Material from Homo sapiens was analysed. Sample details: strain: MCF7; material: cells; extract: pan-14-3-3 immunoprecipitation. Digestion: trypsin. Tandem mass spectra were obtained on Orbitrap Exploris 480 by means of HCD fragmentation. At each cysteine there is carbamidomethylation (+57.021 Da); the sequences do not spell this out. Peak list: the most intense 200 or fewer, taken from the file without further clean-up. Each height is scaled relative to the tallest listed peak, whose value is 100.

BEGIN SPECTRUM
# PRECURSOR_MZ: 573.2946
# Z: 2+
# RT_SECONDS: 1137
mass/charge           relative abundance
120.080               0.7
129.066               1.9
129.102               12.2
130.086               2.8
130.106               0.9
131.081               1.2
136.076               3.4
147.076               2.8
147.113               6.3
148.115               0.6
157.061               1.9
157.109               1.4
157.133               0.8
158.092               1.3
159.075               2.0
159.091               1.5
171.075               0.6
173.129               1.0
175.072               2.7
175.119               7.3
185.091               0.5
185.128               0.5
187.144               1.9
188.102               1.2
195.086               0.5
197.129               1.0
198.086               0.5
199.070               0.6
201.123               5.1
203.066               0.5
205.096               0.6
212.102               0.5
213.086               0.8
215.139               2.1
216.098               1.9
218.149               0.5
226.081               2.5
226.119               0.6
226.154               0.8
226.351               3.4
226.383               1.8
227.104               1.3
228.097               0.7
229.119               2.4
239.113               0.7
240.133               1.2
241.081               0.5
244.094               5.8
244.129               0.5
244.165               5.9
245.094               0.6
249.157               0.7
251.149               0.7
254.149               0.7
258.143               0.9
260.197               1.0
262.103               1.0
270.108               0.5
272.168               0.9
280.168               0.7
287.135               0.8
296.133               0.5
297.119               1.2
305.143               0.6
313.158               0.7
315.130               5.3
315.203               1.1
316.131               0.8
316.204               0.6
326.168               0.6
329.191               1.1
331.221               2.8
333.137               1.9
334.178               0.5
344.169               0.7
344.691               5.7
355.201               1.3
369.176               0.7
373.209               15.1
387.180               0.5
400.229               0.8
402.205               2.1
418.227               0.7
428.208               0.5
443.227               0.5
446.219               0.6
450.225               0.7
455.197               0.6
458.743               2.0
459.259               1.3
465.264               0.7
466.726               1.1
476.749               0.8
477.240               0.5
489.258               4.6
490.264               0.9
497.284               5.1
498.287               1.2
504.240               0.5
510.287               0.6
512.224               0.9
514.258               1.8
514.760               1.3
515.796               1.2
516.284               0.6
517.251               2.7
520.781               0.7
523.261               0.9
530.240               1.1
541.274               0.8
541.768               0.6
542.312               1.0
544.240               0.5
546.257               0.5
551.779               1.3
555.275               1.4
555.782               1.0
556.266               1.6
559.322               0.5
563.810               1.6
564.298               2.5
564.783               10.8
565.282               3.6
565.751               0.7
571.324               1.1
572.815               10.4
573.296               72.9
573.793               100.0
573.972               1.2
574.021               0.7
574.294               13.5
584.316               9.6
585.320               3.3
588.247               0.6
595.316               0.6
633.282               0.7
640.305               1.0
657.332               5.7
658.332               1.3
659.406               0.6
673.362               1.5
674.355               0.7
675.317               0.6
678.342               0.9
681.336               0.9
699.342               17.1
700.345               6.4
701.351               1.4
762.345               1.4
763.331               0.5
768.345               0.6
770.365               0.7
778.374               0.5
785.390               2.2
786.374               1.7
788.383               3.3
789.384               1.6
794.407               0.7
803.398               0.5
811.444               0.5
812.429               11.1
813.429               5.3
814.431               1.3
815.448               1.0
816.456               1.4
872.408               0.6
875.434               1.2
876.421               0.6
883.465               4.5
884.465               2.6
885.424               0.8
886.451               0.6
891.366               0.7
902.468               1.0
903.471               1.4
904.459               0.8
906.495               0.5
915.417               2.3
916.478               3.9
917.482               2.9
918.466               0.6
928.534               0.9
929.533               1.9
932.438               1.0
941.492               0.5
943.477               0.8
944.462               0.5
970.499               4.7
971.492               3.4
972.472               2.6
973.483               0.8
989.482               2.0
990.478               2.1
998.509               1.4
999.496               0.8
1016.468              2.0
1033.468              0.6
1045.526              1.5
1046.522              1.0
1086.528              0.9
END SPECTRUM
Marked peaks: y1-H2O = 157.109, y1-NH3 = 158.092, imm. W = 159.091, y1 = 175.119, y2-NH3 = 344.169, y3 = 489.258, y3 13C = 490.264, precursor-NH3 2+ = 564.783, precursor-NH3 2+ 13C = 565.282, precursor 2+ = 573.296, precursor 2+ 13C = 573.793, precursor 2+ 13C2 = 574.294, b6-NH3 = 640.305, b6 = 657.332, b6 13C = 658.332, y5 = 675.317, b7 = 785.390, y7 = 875.434, y8 = 989.482, y8 13C = 990.478
Interpretation: RNLSADQWR
P(correct): 99%
Alternatives: none in contention
Modifications: none
Elemental formula: C48H76N18O15
Calculated monoisotopic mass: 1144.5738 Da
Precursor error: +0.8 ppm
Backbone bonds with an ion: 6 of 8
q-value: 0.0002
Protein: Nck-associated protein 1 (NCKAP1, Q9Y2A7)
Position in protein: 217-225
Taxon: Homo sapiens
Precursor neutral mass: 1144.575 Da